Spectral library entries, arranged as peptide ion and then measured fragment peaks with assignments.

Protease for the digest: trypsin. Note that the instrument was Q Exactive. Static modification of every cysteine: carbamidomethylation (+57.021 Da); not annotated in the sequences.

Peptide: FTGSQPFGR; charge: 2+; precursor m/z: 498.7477
110.071 (17)
112.087 (25) R-NH3 immonium
115.086 (16)
120.081 (908) F immonium
145.061 (22) int GS
157.108 (20) y1-H2O+
158.092 (38) y1-NH3+
159.077 (56) int TG
159.092 (34)
175.119 (210) y1+
176.107 (508)
183.149 (48)
186.091 (60)
203.118 (23)
211.144 (39)
216.098 (34) int SQ
217.133 (40) int PF-CO
221.128 (482) a2+
228.098 (16) int TGS-H2O
229.130 (16)
231.113 (99) b2-H2O+
232.140 (68) y2+
238.634 (27) y4++
245.128 (56) int PF
246.108 (21) int TGS
249.123 (153) b2+
255.108 (40) int GSQ-H2O
272.070 (34)
272.135 (95)
273.119 (25) int GSQ
285.135 (16)
288.134 (78) b3-H2O+
293.658 (29)
319.177 (25)
325.186 (31)
342.213 (20)
356.157 (25)
362.182 (23) y3-NH3+
375.167 (24) b4-H2O+
379.208 (37) y3+
385.219 (20)
410.203 (19)
416.230 (34)
439.267 (19)
458.250 (16) y4-H2O+
459.234 (132) y4-NH3+
465.246 (30)
476.261 (652) y4+
481.289 (51)
482.272 (168)
586.309 (25)
587.292 (62) y5-NH3+
604.320 (89) y5+
674.326 (21) y6-NH3+
691.352 (125) y6+
696.414 (32)
730.365 (31) y7-H2O+
731.346 (38) y7-NH3+
748.373 (999) y7+
805.394 (18)
831.413 (42) y8-H2O+
832.400 (22) y8-NH3+
849.421 (301) y8+
859.404 (54)
P(correct): 99%

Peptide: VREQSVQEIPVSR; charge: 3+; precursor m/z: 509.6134
115.086 (25)
129.102 (34)
136.076 (268)
158.092 (39) y1-NH3+
159.113 (24) int SV-CO
169.134 (110) int PV-CO
175.119 (118) y1+
187.108 (26) int SV
197.128 (83) int PV
221.092 (90)
229.640 (193) y4++
230.114 (24) int EQ-CO
240.098 (44) int EQ-H2O
241.082 (66)
245.125 (51) y2-NH3+
256.176 (27) b2+
258.109 (103) int EQ
262.152 (56) y2+
265.118 (68)
272.171 (261)
282.183 (31)
286.661 (30)
292.129 (30)
293.113 (60)
296.908 (40)
300.659 (30) b5++
316.801 (23)
327.191 (56)
336.196 (61)
350.194 (25) b6++
361.220 (65) y3+
381.249 (38)
405.216 (24) b7-H2O++
408.186 (25)
414.219 (38) b7++
440.262 (40) y4-H2O+
441.246 (87) y4-NH3+
458.272 (999) y4+
513.279 (72) b4+
546.391 (24)
552.298 (46)
571.357 (102) y5+
572.316 (60) a5+
582.299 (145) b5-H2O+
600.310 (312) b5+
653.345 (54)
654.349 (89)
671.386 (155) a6+
681.368 (25) b6-H2O+
699.377 (269) b6+
700.396 (202) y6+
725.389 (77)
795.421 (38)
796.424 (43)
810.453 (31) y7-H2O+
811.433 (62) y7-NH3+
827.438 (155) b7+
828.455 (205) y7+
852.441 (49)
853.443 (93)
928.483 (144) a8+
956.479 (429) b8+
1097.681 (24)
1437.663 (27)
P(correct): 99%

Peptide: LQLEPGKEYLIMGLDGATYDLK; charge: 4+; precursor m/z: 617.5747
127.784 (78)
129.102 (299) y1-H2O+
130.086 (171) y1-NH3+
131.118 (416)
136.075 (355) Y immonium
143.118 (295) int GL-CO
147.112 (303) y1+
147.251 (90)
171.113 (108) int GL
173.056 (140) int DG
208.098 (91)
215.139 (118) int LE-CO
225.123 (198) b2-NH3+
229.118 (83) int LD
242.150 (999) b2+
242.186 (139) y2-H2O+
243.134 (125) int LE
249.160 (107)
260.197 (434) y2+
283.176 (277) int PGK
286.141 (135) int GLD
293.115 (96) int EY
310.212 (95)
326.169 (115)
353.642 (93)
355.235 (353) b3+
366.236 (84)
371.194 (125) int QLE
375.225 (171) y3+
380.145 (335) int TYD
417.181 (164) int MGLD
484.278 (201) b4+
490.194 (183)
515.785 (119)
516.282 (137)
538.286 (440) y4+
575.284 (147) int PGKEY
586.825 (133)
605.222 (120)
608.834 (133)
623.231 (111)
639.336 (510) y5+
688.367 (622) int PGKEYL
710.374 (165) y6+
767.393 (630) y7+
769.403 (105)
788.127 (105)
799.401 (113)
801.449 (439)
819.409 (118)
864.414 (183) y8-H2O+
876.433 (159)
882.423 (626) y8+
931.495 (184)
989.513 (273)
1034.519 (205) y10-H2O+
1052.528 (188) y10+
1058.554 (233) b9+
1101.473 (105)
1112.848 (107)
1129.220 (101)
1171.637 (386) b10+
1857.257 (114)
P(correct): 99%

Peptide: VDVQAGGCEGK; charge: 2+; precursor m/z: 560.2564
117.102 (125)
129.102 (105) y1-H2O+
133.043 (52) C(cam) immonium
143.118 (41)
147.112 (48) y1+
159.091 (55)
169.096 (112)
175.119 (213)
186.123 (63) y2-H2O+
187.100 (41)
187.108 (393) a2+
199.071 (66)
204.135 (259) y2+
211.108 (47)
215.103 (794) b2+
215.139 (41)
228.134 (236) int VQ
230.097 (44)
244.165 (126)
248.160 (66)
268.165 (57)
282.179 (147)
290.079 (58) int CE
297.119 (54)
299.171 (82) int VQA
313.114 (50)
314.170 (81) b3+
315.167 (134) y3-H2O+
319.918 (41)
331.196 (45)
333.176 (139) y3+
343.161 (111) int DVQ
345.212 (103)
347.101 (77) int GCE
366.140 (67)
386.149 (89)
391.215 (48)
394.671 (213) y8-H2O++
404.122 (92) int GGCE
414.199 (79) int DVQA
432.174 (339)
446.180 (52)
454.743 (42)
457.149 (59)
468.245 (44)
469.250 (121)
493.208 (127) y4+
526.338 (47)
543.234 (194)
550.228 (143) y5+
553.463 (39)
607.250 (811) y6+
678.287 (999) y7+
786.506 (42)
788.332 (163) y8-H2O+
789.320 (623) y8-NH3+
806.347 (199) y8+
815.397 (40)
870.374 (56)
899.591 (42)
905.411 (166) y9+
932.590 (39)
1003.420 (49) y10-NH3+
1020.439 (170) y10+
P(correct): 99%